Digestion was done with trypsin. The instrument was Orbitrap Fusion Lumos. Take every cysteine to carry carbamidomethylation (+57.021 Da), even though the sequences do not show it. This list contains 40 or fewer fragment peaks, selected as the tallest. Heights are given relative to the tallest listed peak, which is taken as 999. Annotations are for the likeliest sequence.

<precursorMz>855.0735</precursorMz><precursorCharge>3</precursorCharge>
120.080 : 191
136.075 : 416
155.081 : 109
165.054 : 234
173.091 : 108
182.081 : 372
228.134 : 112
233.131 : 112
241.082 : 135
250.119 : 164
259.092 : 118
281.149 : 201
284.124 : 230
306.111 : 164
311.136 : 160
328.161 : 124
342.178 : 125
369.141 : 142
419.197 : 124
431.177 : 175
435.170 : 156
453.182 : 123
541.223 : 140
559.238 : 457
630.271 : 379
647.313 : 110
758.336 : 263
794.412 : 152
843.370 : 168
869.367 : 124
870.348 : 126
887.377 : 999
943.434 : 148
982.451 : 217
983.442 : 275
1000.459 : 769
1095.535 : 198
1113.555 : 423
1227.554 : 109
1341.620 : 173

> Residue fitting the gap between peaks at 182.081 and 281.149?
Gap of 99.068 observed, consistent with residue mass 99.068 for valine (V).

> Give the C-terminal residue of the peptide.
Y, tyrosine.

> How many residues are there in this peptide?
Residues: 22.

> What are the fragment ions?
y1 (182.081) | y2 (281.149) | b2 (173.091) | b4 (431.177) | b5 (559.238) | b6 (630.271) | b7 (758.336) | b8 (887.377) | b9 (1000.459) | b10 (1113.555) | b12 (1341.620) | b2-H2O (155.081) | b3-H2O (284.124) | b5-H2O (541.223) | b8-H2O (869.367) | b8-NH3 (870.348) | b9-H2O (982.451) | b9-NH3 (983.442) | b10-H2O (1095.535) | int(LN) (228.134) | int(EE-H2O) (241.082) | int(EE) (259.092) | int(GTM[+15.9949]) (306.111) | int(QAQ) (328.161) | int(LNN) (342.178) | int(GTM[+15.9949]L) (419.197) | int(FGTM[+15.9949]) (453.182) | imm. F (120.080) | imm. Y (136.075)

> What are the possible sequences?
ATEEQAQELLNNVNYFGTM[+15.9949]LVY
How sure: very strong

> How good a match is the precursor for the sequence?
The theoretical m/z is 855.0722, which gives an error of +1.5 ppm.

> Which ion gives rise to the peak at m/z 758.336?
Identity of m/z 758.336: b7 - the first 7 residues (ATEEQAQ), charge 1+.